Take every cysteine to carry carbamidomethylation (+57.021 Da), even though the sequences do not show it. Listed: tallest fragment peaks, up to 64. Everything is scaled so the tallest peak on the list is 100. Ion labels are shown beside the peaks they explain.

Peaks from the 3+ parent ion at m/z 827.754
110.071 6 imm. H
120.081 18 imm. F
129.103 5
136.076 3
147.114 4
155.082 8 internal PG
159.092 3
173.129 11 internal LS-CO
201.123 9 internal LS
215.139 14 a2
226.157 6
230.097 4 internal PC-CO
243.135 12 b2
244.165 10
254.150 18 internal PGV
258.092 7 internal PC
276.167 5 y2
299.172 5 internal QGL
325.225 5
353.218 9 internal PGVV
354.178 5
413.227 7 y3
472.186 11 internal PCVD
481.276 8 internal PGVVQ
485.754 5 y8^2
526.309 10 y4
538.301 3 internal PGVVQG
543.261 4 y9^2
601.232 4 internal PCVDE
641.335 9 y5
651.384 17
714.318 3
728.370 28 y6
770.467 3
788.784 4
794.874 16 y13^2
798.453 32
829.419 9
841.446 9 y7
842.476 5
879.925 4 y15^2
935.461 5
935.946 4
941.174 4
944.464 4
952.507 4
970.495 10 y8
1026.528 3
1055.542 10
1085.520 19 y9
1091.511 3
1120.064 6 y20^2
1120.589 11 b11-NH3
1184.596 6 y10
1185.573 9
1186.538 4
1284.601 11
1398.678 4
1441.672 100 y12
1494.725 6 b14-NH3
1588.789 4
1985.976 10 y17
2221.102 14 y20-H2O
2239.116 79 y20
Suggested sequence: LEPGVVQGLFPCVDELSDIHTR (near certain)
Modified residues: only the fixed ones
Theoretical neutral mass: 2480.2370 Da
Bonds covered: 14 of 21
From protein: Rho guanine nucleotide exchange factor 2 (ARHGEF2, Q92974)
Protein's organism: Homo sapiens
Residues whose order the peaks leave open: L1-E2, P3-V5, V6-Q7, G8-L9, P11-C12, T21-R22

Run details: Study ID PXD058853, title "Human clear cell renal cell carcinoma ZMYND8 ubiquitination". The sample was obtained from Homo sapiens. Conditions of this sample: strain: HEK293T; material: cell lysate immunoprecipitate; genotype: overexpression of tagged ZMYND8, ubiquitin and SPOP. Proteolytic enzyme: trypsin. Which instrument? LTQ Orbitrap Elite. Note that fragments of known charge are reported as if singly charged.